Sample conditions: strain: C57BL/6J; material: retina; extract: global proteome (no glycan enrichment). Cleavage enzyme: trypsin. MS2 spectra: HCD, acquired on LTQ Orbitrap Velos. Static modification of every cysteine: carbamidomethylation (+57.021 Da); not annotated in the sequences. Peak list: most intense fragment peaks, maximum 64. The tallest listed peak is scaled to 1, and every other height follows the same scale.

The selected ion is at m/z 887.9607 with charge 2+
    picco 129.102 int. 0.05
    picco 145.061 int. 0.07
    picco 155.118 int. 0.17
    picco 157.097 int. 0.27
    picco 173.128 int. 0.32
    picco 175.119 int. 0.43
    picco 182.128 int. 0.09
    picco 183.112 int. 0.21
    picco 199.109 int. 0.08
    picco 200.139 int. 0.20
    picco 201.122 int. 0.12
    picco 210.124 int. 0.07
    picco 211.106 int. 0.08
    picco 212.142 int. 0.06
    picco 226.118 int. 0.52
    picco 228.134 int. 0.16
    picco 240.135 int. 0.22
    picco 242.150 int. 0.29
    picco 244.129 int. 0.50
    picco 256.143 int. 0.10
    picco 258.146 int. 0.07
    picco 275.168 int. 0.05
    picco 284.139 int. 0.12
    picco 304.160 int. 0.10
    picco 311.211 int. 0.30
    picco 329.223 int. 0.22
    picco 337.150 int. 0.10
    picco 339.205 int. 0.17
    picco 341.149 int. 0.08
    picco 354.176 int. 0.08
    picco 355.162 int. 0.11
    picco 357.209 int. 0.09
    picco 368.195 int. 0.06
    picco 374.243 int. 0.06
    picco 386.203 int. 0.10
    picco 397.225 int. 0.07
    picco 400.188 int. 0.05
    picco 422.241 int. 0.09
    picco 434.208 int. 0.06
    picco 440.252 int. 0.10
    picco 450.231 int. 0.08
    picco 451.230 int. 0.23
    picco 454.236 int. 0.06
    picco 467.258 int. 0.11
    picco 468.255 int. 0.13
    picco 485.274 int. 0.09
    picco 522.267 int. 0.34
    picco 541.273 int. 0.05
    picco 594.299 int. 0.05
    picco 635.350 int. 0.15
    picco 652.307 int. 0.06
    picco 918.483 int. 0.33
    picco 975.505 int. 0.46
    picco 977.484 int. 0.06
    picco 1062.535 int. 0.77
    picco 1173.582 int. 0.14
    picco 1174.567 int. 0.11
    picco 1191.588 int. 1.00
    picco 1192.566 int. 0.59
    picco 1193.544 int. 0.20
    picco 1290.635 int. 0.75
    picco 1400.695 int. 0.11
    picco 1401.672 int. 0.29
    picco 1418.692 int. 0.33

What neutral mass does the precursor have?
1773.907 Da, found by subtracting 1.00728 from the m/z and multiplying the difference by 2.

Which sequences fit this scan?
1. VGSIQVESGPWLAFER: 99%

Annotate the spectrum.
129.102 a2, 145.061 int(GS), 157.097 b2, 173.128 int(SI-CO), 175.119 y1, 183.112 int(SI-H2O), 200.139 int(QV-CO), 201.122 int(SI), 226.118 b3-H2O, 228.134 int(QV), 240.135 int(GSI-H2O), 242.150 int(IQ), 244.129 b3, 256.143 int(PW-CO), 258.146 int(GSI), 284.139 int(PW), 304.160 y2, 339.205 b4-H2O, 357.209 b4, 386.203 int(GSIQ), 397.225 int(PWL), 434.208 y3-NH3, 451.230 y3, 467.258 b5-H2O, 485.274 b5, 522.267 y4, 635.350 y5, 918.483 y7, 975.505 y8, 1062.535 y9, 1191.588 y10, 1290.635 y11, 1400.695 y12-H2O, 1401.672 y12-NH3, 1418.692 y12